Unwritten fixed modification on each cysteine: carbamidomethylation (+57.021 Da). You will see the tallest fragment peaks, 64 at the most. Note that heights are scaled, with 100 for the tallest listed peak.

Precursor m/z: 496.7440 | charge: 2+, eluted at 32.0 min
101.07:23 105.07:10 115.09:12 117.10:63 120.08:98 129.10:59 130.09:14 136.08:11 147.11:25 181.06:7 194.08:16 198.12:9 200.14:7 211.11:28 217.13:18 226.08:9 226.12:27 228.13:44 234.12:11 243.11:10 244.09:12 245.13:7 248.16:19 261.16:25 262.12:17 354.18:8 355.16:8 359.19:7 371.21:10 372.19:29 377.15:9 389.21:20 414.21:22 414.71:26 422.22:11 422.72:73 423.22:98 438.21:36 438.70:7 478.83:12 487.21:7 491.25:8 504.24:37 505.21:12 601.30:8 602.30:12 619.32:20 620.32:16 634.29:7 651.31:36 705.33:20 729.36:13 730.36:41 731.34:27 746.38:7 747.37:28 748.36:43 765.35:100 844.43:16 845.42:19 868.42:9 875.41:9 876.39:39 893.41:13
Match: VQNFDQNK
Reliability: 99%
Mass error: +1.1 ppm | Intensity explained: 46% | Cleavages seen: 7 of 7 | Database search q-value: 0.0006 | Source protein: Methyltransferase OMS1, mitochondrial (OMS1, Q06668) | Location: 188-195 | Species: Saccharomyces cerevisiae | Neutral mass: 991.473 Da | Order not fixed by the main ion series: none
What each peak is: y6+ at 765.35, Imm-F at 120.08, y1-H2O+ at 129.10, b2+ at 228.13, y7-NH3+ at 876.39, y4+ at 504.24, y5+ at 651.31, y7-H2O++ at 438.21, y3-NH3+ at 372.19, b2-NH3+ at 211.11, y1+ at 147.11, y2+ at 261.16, Imm-Q at 101.07, y3+ at 389.21, y1-NH3+ at 130.09, y7+ at 893.41, int(QNFD) at 505.21, y3-H2O+ at 371.21, int(NFD) at 377.15, y7-H2O+ at 875.41, a2+ at 200.14, y4-NH3+ at 487.21, y5-NH3+ at 634.29, y7-NH3++ at 438.70

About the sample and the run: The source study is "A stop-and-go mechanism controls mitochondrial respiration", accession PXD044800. The sample material stems from Saccharomyces cerevisiae. The sample: material: mitochondria. Digestion protease: trypsin. The peptides were measured on Orbitrap Exploris 480.